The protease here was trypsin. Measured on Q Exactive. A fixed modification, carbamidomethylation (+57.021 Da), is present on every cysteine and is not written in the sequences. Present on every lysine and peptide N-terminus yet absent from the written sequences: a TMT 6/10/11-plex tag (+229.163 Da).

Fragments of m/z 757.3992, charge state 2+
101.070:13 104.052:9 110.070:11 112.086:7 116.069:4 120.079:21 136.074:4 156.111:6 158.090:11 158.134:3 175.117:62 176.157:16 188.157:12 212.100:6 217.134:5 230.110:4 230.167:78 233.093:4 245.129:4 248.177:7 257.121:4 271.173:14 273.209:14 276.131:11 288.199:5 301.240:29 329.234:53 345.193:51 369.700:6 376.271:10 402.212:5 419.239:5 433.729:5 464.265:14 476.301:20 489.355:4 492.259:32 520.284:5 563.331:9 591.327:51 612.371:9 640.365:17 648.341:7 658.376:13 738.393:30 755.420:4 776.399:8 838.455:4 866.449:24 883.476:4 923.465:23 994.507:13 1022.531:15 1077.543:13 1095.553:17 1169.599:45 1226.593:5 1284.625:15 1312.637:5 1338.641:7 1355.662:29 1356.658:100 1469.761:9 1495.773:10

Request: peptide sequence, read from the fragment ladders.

The precursor ion at m/z 757.3992 carries charge 2+, so its neutral mass is 1512.784 Da.

From the C-terminus, the y series, with water plus one proton (19.018) as its origin:
y1 175.117: +156.099 = R
y2 288.199: +113.082 = L/I
y3 419.239: +131.040 = M
y4 520.284: +101.045 = T
y5 648.341: +128.057 = Q
y6 776.399: +128.058 = Q
y7 923.465: +147.066 = F
y8 1022.531: +99.066 = V
y9 1169.599: +147.068 = F
Remaining mass between the last y ion and MH+: 344.19 = D with the terminal +229.16

Starting from a proton (1.007), the b series reads from the N-terminus:
b1 345.193: +344.186 = D with the terminal +229.16
b2 492.259: +147.066 = F
b3 591.327: +99.068 = V
b4 738.393: +147.066 = F
b5 866.449: +128.056 = Q
b6 994.507: +128.058 = Q
b7 1095.553: +101.046 = T
b8 1226.593: +131.040 = M
Last b ion to whole peptide (MH+, less water): 269.19 = tentatively L/I + R, order unknown

The match is DFVFQQTMLR (calculated mass 1512.796 Da). The mass differences alone cannot distinguish L from I.

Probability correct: 99%
Ion assignments: 101.070: immonium Q, 104.052: immonium M, 112.086: immonium R-NH3, 120.079: immonium F, 158.090: y1-NH3, 175.117: y1, 212.100: int. QT-H2O, 217.134: int. ML-CO, 230.110: int. QT, 230.167: cleaved tag, 233.093: int. TM, 245.129: int. ML, 257.121: int. QQ, 271.173: y2-NH3, 276.131: int. FQ, 288.199: y2, 345.193: b1, 402.212: y3-NH3, 419.239: y3, 464.265: a2, 492.259: b2, 520.284: y4, 563.331: a3, 591.327: b3, 648.341: y5, 738.393: b4, 776.399: y6, 838.455: a5, 866.449: b5, 923.465: y7, 994.507: b6, 1022.531: y8, 1077.543: b7-H2O, 1095.553: b7, 1169.599: y9, 1226.593: b8